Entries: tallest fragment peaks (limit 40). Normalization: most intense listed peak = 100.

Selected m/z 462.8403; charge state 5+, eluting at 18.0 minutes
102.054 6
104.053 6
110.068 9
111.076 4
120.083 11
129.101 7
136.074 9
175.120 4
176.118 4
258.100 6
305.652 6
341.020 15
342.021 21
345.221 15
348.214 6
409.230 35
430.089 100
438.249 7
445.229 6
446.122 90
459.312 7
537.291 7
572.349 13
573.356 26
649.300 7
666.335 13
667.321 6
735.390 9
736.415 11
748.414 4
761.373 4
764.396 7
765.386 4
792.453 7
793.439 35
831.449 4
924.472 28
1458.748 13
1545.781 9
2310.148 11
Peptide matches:
- PLHFDTLQLHAGQSVEQPHR, probability 90%
Mass error: -0.6 ppm | Bonds covered: 7 of 19 | Neutral mass: 2309.165 Da | Residues whose order the peaks leave open: P1-D5, T6-Q13, P18-H19
Fragment annotation:
175.120 → y_1 +R
409.230 → y_3 +PH
537.291 → y_4 +Q
666.335 → y_5 +E
765.386 → y_6 +V
305.652 → b_5++
1458.748 → b_13
1545.781 → b_14 +S
649.300 → y_5-NH3
764.396 → b_14-H2O++
102.054 → immonium E
120.083 → immonium F

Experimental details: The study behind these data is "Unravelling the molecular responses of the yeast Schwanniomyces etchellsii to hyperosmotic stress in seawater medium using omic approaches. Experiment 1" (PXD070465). Recorded for this sample: organism: Schwanniomyces etchellsii; strain: CECT 11406; material: yeast cells. Proteins were proteolysed with trypsin. MS used: TripleTOF 6600+.